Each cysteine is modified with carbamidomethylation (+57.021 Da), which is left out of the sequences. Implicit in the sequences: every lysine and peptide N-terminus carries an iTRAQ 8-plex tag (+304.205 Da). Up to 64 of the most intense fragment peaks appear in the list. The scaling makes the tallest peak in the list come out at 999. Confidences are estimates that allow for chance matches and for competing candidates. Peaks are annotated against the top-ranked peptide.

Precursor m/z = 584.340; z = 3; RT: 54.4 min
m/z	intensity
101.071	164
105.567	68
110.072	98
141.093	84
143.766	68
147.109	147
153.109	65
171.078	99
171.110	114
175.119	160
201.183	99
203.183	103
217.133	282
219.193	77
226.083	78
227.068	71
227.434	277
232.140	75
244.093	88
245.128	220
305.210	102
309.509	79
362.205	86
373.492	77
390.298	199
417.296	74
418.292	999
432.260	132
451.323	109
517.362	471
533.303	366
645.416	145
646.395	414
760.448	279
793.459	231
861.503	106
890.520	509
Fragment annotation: immonium Q at 101.071 | y1 at 175.119 | internal PF-28 at 217.133 | y2 at 232.140 | internal QD at 244.093 | internal PF at 245.128 | internal FLT at 362.205 | a1 at 390.298 | b1 at 418.292 | y4 at 432.260 | b2 at 517.362 | y5 at 533.303 | b3 at 645.416 | y6 at 646.395 | b4 at 760.448 | y7 at 793.459 | b5 at 861.503 | y8 at 890.520
Top hit: LVQDTPFLTSLGR (99%)
Modifications: only the fixed ones; Theoretical neutral mass: 1749.9932 Da; Matched intensity: 72%; Backbone bonds with an ion: 11 of 12; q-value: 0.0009; Observed mass: 1749.998 Da

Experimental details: The sample was obtained from Capra hircus. Sample conditions: strain: Anhui white goat; material: ovary; itraq mix: prepubertal and pubertal ovaries. The peptides result from digestion with trypsin. Analysis was carried out on Q Exactive HF.